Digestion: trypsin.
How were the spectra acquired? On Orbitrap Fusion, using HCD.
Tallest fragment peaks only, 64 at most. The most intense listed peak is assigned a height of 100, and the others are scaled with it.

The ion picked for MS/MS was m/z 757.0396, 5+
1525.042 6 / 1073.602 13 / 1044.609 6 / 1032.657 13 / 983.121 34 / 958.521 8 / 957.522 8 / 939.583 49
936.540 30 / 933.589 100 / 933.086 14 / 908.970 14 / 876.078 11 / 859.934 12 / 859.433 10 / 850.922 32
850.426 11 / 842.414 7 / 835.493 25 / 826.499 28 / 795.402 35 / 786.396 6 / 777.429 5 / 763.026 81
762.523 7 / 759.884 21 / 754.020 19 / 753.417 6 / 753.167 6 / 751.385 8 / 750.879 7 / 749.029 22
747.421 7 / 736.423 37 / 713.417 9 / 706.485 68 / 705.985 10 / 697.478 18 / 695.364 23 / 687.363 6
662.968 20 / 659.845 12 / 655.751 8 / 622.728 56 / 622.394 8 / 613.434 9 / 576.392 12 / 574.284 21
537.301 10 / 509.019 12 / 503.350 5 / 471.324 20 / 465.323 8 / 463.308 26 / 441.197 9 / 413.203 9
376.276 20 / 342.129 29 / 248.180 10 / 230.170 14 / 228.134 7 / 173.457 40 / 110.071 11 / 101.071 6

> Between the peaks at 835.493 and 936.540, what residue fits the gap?
The match is threonine (T): gap 101.047, residue mass 101.048.

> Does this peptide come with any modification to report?
Modified: yes (a TMT 6/10/11-plex tag on the N-terminus, a TMT 6/10/11-plex tag on K1, a TMT 6/10/11-plex tag on K2, carbamidomethylation on C24 and a TMT 6/10/11-plex tag on K27).

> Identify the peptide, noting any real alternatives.
(tmt)-K(tmt)K(tmt)PALVSIPEDVVQAEAGGMHTVC(cam)LSK(tmt)
Est. probability: 0.99

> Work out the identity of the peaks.
y1 376.276
y2 463.308
y3 576.392
y4 736.423
y5 835.493
y6 936.540
y7 1073.602
y7²⁺ 537.301
y10²⁺ 659.845
y11²⁺ 695.364
y12²⁺ 759.884
y13²⁺ 795.402
y14²⁺ 859.433
y15²⁺ 908.970
b5²⁺ 613.434
b6²⁺ 662.968
b7²⁺ 706.485
b7³⁺ 471.324
b8 1525.042
b8²⁺ 763.026
b8³⁺ 509.019
b10²⁺ 876.078
b11²⁺ 933.589
b11³⁺ 622.728
b12²⁺ 983.121
b12³⁺ 655.751
b13²⁺ 1032.657
y12-H2O²⁺ 750.879
y13-H2O²⁺ 786.396
y14-H2O²⁺ 850.426
y14-NH3²⁺ 850.922
b7-H2O²⁺ 697.478
b8-H2O²⁺ 754.020
int. VQ 228.134
int. PED 342.129
int. PEDV 441.197
Imm-Q 101.071
Imm-H 110.071
tag ion 230.170
y12-H2O²⁺ isotope 751.385
y14²⁺ isotope 859.934

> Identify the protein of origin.
Regulator of chromosome condensation (RCC1, P18754), residues 58 to 84.

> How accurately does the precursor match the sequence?
Error in ppm: +4.3 (calculated m/z 757.0363).

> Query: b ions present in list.
b5, b6, b7, b8, b10, b11, b12 and b13.